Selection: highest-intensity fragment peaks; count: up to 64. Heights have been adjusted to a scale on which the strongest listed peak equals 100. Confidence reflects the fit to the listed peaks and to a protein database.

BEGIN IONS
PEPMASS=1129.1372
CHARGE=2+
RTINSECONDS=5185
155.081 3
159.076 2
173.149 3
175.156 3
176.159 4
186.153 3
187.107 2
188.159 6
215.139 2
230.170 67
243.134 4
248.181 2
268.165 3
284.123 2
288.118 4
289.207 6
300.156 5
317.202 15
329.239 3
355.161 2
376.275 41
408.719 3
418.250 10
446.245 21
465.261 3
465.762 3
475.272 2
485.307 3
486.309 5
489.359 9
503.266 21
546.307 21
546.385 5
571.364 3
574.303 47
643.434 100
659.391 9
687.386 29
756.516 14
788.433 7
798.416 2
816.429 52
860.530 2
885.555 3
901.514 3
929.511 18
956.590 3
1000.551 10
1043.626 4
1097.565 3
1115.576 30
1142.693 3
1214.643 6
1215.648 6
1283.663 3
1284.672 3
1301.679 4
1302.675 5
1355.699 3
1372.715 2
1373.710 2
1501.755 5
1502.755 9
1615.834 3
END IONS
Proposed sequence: (+229.16)-SEGALELADVSAELPGLK(+229.16)
Estimated confidence: 99%
Molecular formula: C94[13C]8H171N21[15N]2O33 | Monoisotopic mass: 2256.2619 Da | Explained intensity: 92% | Bond coverage: 17 of 17 | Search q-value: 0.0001 | Measured neutral mass: 2256.260 Da | Residues whose order the peaks leave open: none
Ion assignments: {"internal PG": 155.081, "internal SA": 159.076, "internal VS": 187.107, "internal LE-CO": 215.139, "whole tag": 230.170, "internal LE": 243.134, "internal LPG": 268.165, "internal SAE": 288.118, "a1": 289.207, "internal LAD": 300.156, "b1": 317.202, "y1": 376.275, "a2": 418.250, "b2": 446.245, "a3": 475.272, "y2": 489.359, "b3": 503.266, "a4": 546.307, "y3": 546.385, "b4": 574.303, "y4": 643.434, "a5": 659.391, "b5": 687.386, "y5": 756.516, "a6": 788.433, "b6-H2O": 798.416, "b6": 816.429, "y6": 885.555, "a7": 901.514, "b7": 929.511, "y7": 956.590, "b8": 1000.551, "y8": 1043.626, "b9-H2O": 1097.565, "b9": 1115.576, "y9": 1142.693, "b10": 1214.643, "b10 iso1": 1215.648, "b11-H2O": 1283.663, "b11-H2O iso1": 1284.672, "b11": 1301.679, "b11 iso1": 1302.675, "b12": 1372.715, "b12 iso1": 1373.710, "b13": 1501.755, "b13 iso1": 1502.755}

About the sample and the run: Species in the dataset: Homo sapiens and Mus musculus. The sample: method: TMT isobaric labelling, high pH reversed-phase fractionation, nanoLC-MS/MS DDA; fraction: fraction 11. Enzyme: trypsin. Dissociation method: HCD.